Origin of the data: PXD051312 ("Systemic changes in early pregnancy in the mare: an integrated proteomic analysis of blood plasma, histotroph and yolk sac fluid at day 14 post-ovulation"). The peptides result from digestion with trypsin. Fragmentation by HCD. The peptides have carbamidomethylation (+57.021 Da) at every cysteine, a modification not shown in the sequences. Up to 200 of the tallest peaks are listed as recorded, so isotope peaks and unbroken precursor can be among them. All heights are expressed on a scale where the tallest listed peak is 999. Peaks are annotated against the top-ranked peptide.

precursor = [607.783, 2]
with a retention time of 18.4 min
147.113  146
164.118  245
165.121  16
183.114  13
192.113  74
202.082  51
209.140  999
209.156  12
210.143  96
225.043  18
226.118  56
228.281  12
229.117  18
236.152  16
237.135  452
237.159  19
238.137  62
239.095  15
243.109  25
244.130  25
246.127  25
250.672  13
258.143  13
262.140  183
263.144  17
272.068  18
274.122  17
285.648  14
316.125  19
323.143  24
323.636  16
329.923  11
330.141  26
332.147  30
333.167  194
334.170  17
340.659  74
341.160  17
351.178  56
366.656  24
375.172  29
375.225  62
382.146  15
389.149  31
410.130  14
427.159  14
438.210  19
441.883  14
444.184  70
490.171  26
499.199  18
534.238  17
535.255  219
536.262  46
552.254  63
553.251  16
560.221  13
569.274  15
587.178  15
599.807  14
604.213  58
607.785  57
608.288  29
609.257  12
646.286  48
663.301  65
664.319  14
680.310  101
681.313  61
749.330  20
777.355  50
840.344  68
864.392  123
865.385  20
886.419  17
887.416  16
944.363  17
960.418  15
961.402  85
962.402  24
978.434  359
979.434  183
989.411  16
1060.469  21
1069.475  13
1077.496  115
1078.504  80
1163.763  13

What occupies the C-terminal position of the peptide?
Lysine [K].

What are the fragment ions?
a2 209.140, b2 237.135, y8 978.434, y4 535.255, b3-H2O 333.167, y8 13C 979.434, y2 262.140, y1 147.113, y7 864.392, y9 1077.496, b6 680.310, a2 13C 210.143, y8-NH3 961.402, y9 13C 1078.504, b6²⁺ 340.659, int(NSNQ) 444.184, b7 840.344, b5 552.254, b2 13C 238.137, y3 375.225, b6 13C 681.313, parent²⁺ 607.785, b3 351.178, int(NS) 202.082, y6 777.355, y5-NH3 646.286, y4 13C 536.262, int(CLD) 389.149, b6-NH3²⁺ 332.147, parent²⁺ 13C 608.288, int(SNQ) 330.141, int(SNQC) 490.171, int(CL-CO) 246.127, y2-H2O 244.130, int(NQ) 243.109, y8-NH3 13C 962.402, y9-NH3 1060.469, b4 438.210, int(NSN) 316.125, int(LD) 229.117, b3-H2O 13C 334.170, y2 13C 263.144, int(CL) 274.122, b6²⁺ 13C 341.160, b5-H2O 534.238, y8-H2O 960.418

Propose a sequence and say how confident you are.
HVNSNQCLDK [0.99]

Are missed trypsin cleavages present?
No.

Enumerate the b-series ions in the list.
b2, b3, b4, b5, b6 and b7.